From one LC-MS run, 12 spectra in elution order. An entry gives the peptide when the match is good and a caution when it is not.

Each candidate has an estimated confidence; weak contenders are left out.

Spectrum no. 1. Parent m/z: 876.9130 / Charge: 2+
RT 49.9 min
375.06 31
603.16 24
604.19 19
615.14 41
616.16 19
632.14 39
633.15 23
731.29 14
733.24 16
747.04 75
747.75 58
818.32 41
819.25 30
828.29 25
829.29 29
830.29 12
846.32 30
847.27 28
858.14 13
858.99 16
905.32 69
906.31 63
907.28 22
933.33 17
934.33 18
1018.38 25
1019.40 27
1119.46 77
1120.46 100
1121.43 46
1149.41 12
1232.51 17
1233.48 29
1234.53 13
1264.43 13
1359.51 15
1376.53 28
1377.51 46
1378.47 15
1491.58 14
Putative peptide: SGN(deam)PYITLSSQDINNK via the M+1 peak
Probability: 65%
Other contenders: SGN(deam)PYITLSSQDINN(deam)K [15%]
Deamidation and a 13C precursor both add about 1 Da.
Assigned peaks, assuming the first:
375.06	y3
603.16	y5
615.14	b6-H2O
633.15	b6
731.29	y6
747.04	y13^2
818.32	y7
829.29	b8-H2O
905.32	y8
934.33	b9
1018.38	y9
1119.46	y10
1149.41	b11
1232.51	y11
1264.43	b12
1359.51	b13-H2O
1377.51	b13
1378.47	b13 M+1
1491.58	b14

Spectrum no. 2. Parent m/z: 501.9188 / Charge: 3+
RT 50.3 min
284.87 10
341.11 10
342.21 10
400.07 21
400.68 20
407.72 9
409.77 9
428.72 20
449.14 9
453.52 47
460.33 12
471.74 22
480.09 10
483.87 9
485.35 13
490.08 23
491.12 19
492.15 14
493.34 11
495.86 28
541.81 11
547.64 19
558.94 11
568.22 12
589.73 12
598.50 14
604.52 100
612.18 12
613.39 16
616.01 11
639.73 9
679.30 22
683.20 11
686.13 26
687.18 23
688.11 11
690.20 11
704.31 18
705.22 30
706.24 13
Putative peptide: IEDEQALGMQ(deam)LQK
Probability: 15%
Other contenders: IEDEQALGMQLQ(deam)K [10%]; IEDEQ(deam)ALGMQLQK [5%]
The doubt is over which residue is modified.
Assigned peaks, assuming the first:
409.77	y7^2
428.72	b8^2
558.94	b10^2
679.30	b12^2
705.22	y6
706.24	y6 M+1

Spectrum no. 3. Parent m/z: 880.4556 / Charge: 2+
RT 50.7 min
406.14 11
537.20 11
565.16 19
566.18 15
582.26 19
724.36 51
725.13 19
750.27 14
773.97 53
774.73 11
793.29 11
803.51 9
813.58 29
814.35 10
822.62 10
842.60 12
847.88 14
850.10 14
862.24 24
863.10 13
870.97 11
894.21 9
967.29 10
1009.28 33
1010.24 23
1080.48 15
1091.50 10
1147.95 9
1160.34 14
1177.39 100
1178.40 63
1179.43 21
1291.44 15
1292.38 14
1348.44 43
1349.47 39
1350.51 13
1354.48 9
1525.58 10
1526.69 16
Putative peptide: VIVVGNPAN(deam)TNC(cam)LTASK via the M+1 peak
Probability: 90%
Cleavages seen: 10 of 16
Assigned peaks:
406.14	y4
565.16	b6-NH3
582.26	b6
724.36	y14^2
750.27	b8
773.97	y15^2
793.29	y7
870.97	prec-H2O^2
894.21	y8
1009.28	y9
1010.24	y9 M+1
1080.48	b11 or y10
1160.34	y11-NH3
1177.39	y11
1178.40	y11 M+1
1291.44	y12
1292.38	y12 M+1
1348.44	y13
1349.47	y13 M+1
1525.58	b15

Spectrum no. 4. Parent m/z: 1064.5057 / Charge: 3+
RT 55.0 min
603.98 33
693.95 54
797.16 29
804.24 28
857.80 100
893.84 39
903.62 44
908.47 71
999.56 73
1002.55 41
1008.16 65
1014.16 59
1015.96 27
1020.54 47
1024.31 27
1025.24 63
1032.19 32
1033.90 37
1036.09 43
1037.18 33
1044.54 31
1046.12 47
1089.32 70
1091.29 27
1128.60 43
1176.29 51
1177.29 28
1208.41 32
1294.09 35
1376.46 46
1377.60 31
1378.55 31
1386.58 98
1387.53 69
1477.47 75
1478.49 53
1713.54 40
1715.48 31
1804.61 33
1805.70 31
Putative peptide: RSN(deam)SVDTGPSSSLSTPTEPLSPTSSLGEERN via the M+1 peak
Probability: 65%
Assigned peaks:
603.98	y5
693.95	y13^2
804.24	y7
857.80	y16^2
1008.16	y19^2 or b20^2
1089.32	y10 or b11
1091.29	b22-NH3^2 or b22-H2O^2
1176.29	y11 or b12
1294.09	b26^2
1376.46	b14
1377.60	b14 M+1
1386.58	y13
1387.53	y13 M+1
1477.47	b15
1478.49	b15 M+1
1713.54	y16
1804.61	b18
1805.70	b18 M+1

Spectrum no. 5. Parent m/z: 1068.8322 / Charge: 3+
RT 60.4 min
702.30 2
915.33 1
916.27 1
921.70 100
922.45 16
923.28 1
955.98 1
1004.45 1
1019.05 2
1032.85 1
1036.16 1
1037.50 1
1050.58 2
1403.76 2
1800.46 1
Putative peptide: T(ph)MDAGC(cam)KPYMAPERINPELNQKGYNVK
Probability: 30%
Other contenders: TMDAGC(cam)KPY(ph)MAPERINPELNQKGYNVK [10%]
The doubt is over which residue is modified.
Assigned peaks, assuming the first:
1050.58	y18^2

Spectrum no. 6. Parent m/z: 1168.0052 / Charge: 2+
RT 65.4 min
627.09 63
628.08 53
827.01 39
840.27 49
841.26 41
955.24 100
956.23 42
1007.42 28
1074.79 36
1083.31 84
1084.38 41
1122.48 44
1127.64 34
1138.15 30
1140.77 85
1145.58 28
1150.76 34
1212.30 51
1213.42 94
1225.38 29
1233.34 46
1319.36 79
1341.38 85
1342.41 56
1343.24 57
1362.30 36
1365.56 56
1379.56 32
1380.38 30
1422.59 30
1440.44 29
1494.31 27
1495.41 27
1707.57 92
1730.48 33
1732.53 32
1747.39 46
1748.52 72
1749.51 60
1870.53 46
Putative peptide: TSLADVC(cam)FVEEQN(deam)NVYC(cam)ER via the M+1 peak
Probability: 80%
Assigned peaks:
627.09	y4
840.27	y6
955.24	y7
956.23	y7 M+1
1083.31	y8
1084.38	y8 M+1
1122.48	b10
1212.30	y9
1341.38	y10
1342.41	y10 M+1
1379.56	b12
1380.38	b12 M+1
1440.44	y11
1494.31	b13
1495.41	b13 M+1
1707.57	b15
1747.39	y13
1870.53	b16

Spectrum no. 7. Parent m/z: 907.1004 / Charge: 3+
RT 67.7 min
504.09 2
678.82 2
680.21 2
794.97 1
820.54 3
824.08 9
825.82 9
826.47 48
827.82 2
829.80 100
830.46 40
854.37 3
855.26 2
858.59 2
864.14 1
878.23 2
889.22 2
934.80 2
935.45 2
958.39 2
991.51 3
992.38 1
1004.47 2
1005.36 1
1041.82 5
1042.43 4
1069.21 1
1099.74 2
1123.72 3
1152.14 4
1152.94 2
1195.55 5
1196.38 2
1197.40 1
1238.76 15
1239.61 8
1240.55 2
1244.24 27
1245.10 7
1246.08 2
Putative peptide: MTPSGYTLDQCIQTGVDNPGHPFIK
Probability: 90%
Error: +0.4 ppm
Cleavages seen: 6 of 24
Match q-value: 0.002
Assigned peaks:
824.08	y23-H2O^3 or y23-NH3^3
829.80	y23^3
935.45	y17^2
991.51	y18^2
1042.43	y19^2
1152.14	y21^2
1195.55	y22^2
1244.24	y23^2

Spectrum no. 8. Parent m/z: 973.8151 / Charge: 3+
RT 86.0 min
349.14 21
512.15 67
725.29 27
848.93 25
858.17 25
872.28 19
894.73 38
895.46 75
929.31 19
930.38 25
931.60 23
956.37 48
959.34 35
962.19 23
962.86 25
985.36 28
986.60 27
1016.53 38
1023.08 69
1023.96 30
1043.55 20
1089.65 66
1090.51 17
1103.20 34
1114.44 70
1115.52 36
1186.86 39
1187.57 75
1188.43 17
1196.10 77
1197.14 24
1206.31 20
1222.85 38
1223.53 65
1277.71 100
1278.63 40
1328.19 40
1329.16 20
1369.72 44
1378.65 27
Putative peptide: LAAAMPVAFLEP(ox)QLNEYNAC(cam)SVYTTK via the M+2 peak
Probability: 60%
Other contenders: LAAAM(ox)PVAFLEPQLNEYNAC(cam)SVYTTK via the M+2 peak [20%]
The doubt is over which residue is modified.
Assigned peaks, assuming the first:
349.14	y3
512.15	y4
725.29	b8
858.17	y7
872.28	b9
929.31	y8
985.36	b10
1023.08	y17^2
1043.55	y9
1114.44	b11
1115.52	b11 M+1
1206.31	y10

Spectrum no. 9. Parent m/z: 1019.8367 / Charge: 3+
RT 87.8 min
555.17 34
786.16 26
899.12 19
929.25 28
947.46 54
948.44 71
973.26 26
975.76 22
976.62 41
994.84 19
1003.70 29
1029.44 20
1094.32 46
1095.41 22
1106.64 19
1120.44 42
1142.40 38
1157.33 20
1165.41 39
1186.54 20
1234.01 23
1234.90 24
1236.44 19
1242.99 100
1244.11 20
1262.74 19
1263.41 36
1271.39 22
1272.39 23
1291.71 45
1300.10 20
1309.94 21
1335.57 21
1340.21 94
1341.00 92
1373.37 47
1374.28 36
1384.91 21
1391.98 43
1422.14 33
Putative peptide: LAQPVWRPPEFEEELADCTAELGETVK
Probability: 90%
Error: +2.7 ppm
Cleavages seen: 9 of 26
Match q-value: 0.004
Assigned peaks:
947.46	y9
948.44	b8
1106.64	b19^2
1142.40	b20^2
1165.41	y11
1236.44	y12
1263.41	b22^2
1291.71	b23^2
1373.37	y24^2

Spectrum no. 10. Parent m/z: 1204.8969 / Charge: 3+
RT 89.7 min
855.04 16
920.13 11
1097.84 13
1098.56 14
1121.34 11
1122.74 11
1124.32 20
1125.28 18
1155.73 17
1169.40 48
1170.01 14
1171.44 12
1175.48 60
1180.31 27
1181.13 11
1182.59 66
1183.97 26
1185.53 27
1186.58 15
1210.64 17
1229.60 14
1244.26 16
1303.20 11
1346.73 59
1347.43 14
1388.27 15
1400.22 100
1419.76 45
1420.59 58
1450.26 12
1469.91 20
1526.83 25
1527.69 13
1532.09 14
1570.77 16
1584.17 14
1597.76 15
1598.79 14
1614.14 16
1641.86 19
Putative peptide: AGAEGSSNVFSM(ox)FDQTQ(deam)IQEFKEAFTVIDQNR via the M+1 peak
Probability: 40%
Other contenders: AGAEGSSNVFSM(ox)FDQ(deam)TQIQEFKEAFTVIDQNR via the M+1 peak [35%]
Assigned peaks, assuming the first:
1098.56	y18^2
1210.64	b22^2
1229.60	y20^2
1303.20	y21^2
1346.73	y22^2
1420.59	y23^2
1469.91	y24^2
1526.83	y25^2
1614.14	y27^2

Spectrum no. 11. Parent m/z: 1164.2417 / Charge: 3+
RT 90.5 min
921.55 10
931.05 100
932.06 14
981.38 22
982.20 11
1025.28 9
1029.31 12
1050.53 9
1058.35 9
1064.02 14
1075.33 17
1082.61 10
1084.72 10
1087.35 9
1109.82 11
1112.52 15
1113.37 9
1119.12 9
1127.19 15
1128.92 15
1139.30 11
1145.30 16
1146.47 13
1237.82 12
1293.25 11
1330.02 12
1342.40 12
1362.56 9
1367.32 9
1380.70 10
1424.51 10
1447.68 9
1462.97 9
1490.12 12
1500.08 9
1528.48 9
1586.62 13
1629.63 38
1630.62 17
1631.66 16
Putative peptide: LLDVWGC(cam)NAALEWTPPQDTGNTELLGYTVQK via the M+1 peak
Probability: 60%
Assigned peaks:
921.55	y8
931.05	y17^2
981.38	y18^2
1029.31	b9
1050.53	y9
1084.72	b19^2
1139.30	y20^2
1342.40	b12
1528.48	b13
1629.63	b14
1630.62	b14 M+1

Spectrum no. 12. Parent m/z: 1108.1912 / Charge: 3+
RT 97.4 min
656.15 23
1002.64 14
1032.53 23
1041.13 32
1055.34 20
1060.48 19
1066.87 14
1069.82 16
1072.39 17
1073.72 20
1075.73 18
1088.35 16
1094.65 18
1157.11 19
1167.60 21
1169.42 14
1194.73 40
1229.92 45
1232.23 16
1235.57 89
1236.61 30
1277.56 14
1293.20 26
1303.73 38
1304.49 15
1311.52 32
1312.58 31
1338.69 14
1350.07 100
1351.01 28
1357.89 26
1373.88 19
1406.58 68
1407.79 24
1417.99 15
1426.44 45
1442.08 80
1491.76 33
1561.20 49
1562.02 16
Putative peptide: EKQATSDVQESTQESAAVEKLEEDWEINK via the M+1 peak
Probability: 80%
Other contenders: EKQATSDVQESTQESAAVEKLEEDWEIN(deam)K [5%]
Deamidation and a 13C precursor both add about 1 Da.
Assigned peaks, assuming the first:
1060.48	y18^2
1094.65	y19-H2O^2
1232.23	y21^2
1303.73	y10
1373.88	y24-H2O^2

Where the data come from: The protease used was trypsin. Which fragmentation method? CID. Fragment masses are of low resolution, good to about 0.5 m/z.